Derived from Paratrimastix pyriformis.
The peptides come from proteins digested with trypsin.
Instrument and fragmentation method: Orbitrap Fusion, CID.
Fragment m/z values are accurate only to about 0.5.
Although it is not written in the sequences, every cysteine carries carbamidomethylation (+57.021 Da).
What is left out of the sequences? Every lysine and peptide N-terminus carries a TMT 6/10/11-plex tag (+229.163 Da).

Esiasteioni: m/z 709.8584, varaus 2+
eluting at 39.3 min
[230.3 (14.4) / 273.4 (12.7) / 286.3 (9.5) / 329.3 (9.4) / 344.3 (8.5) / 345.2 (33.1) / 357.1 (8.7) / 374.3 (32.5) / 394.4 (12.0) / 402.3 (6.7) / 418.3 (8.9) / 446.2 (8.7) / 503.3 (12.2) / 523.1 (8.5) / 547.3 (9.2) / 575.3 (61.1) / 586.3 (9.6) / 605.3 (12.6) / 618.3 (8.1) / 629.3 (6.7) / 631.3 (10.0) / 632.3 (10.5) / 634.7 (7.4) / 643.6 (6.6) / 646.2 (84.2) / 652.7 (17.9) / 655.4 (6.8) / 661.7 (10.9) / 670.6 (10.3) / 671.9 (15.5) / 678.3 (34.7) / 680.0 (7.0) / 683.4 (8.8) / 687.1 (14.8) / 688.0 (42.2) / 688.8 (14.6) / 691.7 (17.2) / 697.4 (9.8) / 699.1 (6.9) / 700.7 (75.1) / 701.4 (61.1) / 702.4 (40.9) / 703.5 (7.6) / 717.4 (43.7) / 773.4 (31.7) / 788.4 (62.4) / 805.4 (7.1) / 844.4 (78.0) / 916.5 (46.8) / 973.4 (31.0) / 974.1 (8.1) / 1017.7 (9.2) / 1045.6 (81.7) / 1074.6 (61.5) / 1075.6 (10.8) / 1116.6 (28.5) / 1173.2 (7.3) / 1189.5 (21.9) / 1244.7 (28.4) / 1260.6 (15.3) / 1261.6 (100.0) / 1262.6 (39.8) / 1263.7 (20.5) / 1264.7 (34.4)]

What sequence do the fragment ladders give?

Precursor: m/z 709.8584; charge: 2+; neutral mass: 1417.702 Da.

y series read C-terminus first; origin at water plus a proton (19.018):
y? 374.3: +355.3 = an unresolved gap
y? 503.3: +129.0 = E
y? 631.3: +128.0 = Q
y? 702.4: +71.1 = A
y? 773.4: +71.0 = A
y? 844.4: +71.0 = A
y? 973.4: +129.0 = E
y? 1074.6: +101.2 = T
Between the last y ion and the whole peptide (MH+): 344.1 = D with the terminal +229.16

The b series is read from the N-terminus and starts from a proton (1.007):
b1 345.2: +344.2 = D with the terminal +229.16
b2 446.2: +101.0 = T
b3 575.3: +129.1 = E
b5 717.4: +142.1 = perhaps A + A
b6 788.4: +71.0 = A
b7 916.5: +128.1 = Q
b8 1045.6: +129.1 = E
b9 1116.6: +71.0 = A
b10 1244.7: +128.1 = Q
From: last b ion; to: whole peptide (MH+ - H2O); difference: 156.0 = R

The peptide DTEAAAQEAQR is the match, with a theoretical mass of 1417.700 Da.

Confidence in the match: 0.99
Matched peaks:
b1+	345.2
y3-NH3+	357.1
y3+	374.3
a2+	418.3
b2+	446.2
y4+	503.3
a3+	547.3
b3+	575.3
a4+	618.3
b4-NH3+	629.3
y5+	631.3
precursor-H2O++	700.7
y6+	702.4
y6+ isotope	703.5
b5+	717.4
y7+	773.4
b6+	788.4
y8+	844.4
b7+	916.5
y9+	973.4
b8+	1045.6
y10+	1074.6
y10+ isotope	1075.6
b9+	1116.6
b10+	1244.7